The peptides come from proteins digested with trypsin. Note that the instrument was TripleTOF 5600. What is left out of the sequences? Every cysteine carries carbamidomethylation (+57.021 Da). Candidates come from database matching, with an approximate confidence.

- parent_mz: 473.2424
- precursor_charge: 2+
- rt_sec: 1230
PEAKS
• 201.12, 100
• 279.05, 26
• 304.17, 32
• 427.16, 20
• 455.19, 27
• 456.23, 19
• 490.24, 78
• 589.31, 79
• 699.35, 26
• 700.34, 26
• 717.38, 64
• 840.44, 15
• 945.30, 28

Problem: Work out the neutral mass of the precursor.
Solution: From (m/z − 1.00728) × 2 we get 944.470 Da.

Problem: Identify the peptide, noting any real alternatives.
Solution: DLQVWER [confident, 98%]

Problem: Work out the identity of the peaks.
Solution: a2 = 201.12, y4 = 589.31, y3 = 490.24, y5 = 717.38, y5-H2O = 699.35, y5-NH3 = 700.34

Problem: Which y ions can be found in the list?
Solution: y3, y4 and y5.

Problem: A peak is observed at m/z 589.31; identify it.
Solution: m/z 589.31 is identified as y4, representing the last 4 residues (VWER), charge 1+.

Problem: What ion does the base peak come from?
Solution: m/z 201.12 = a2; the first 2 residues (DL), charge 1+, minus CO.